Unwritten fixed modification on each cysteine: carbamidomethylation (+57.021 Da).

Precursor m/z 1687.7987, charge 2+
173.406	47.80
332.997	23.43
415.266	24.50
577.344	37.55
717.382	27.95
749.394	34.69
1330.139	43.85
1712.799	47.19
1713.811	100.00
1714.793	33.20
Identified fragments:
- 577.344: y5
- 749.394: y7 +GD
- 1712.799: y16
- 717.382: b8
Interpretation: SLITSGASPAAVTTM[Oxidation]EEPQAM[Oxidation]STFNAGDAAFLR, probability 60%

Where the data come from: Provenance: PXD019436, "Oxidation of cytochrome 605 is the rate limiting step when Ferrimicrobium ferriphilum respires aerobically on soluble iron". The sample was obtained from Ferrimicrobium acidiphilum DSM 19497. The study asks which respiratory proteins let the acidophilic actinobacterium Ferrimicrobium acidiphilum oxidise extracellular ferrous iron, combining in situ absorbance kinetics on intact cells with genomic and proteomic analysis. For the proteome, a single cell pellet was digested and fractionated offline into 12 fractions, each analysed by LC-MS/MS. Recorded for this sample: strain: DSM 19497; material: cells. Enzymatic digestion was performed using trypsin. Instrument: Orbitrap Fusion, HCD.